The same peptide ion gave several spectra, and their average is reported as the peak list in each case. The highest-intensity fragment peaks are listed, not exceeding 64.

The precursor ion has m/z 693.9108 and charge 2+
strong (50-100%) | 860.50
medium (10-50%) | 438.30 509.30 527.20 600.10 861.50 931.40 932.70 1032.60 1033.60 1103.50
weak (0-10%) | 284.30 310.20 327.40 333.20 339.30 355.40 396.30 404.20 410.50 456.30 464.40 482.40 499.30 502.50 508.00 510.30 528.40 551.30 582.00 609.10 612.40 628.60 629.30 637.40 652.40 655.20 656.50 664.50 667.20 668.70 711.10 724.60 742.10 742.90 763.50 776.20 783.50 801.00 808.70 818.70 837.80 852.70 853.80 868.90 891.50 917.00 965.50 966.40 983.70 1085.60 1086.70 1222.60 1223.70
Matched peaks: 284.30: b3, 327.40: a4, 333.20: y2, 355.40: b4, 404.20: y3, 438.30: b5-18, 456.30: b5, 499.30: a6, 509.30: b6-18, 510.30: b6-18 iso1, 527.20: b6, 551.30: y4, 600.10: y11-18^2, 664.50: y5, 763.50: y6, 818.70: b9-18, 860.50: y7, 861.50: y7 iso1, 931.40: y8, 965.50: b10-18, 1032.60: y9, 1033.60: y9 iso1, 1085.60: y10-18, 1086.70: y10-18 iso1, 1103.50: y10
Top hit: LGLATAPVLFAWK
Certainty: 99%
Also possible: none
Modifications: none | Matched intensity: 79% | Protein: Decaprenyl-diphosphate synthase subunit 1 (dps1, O43091) | Residues: 292-304 | Order taken from the database: L1-L3, W12-K13

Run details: Sample species: Schizosaccharomyces pombe. Precursor fragmentation: CID. Fragment tolerance: 0.5 m/z.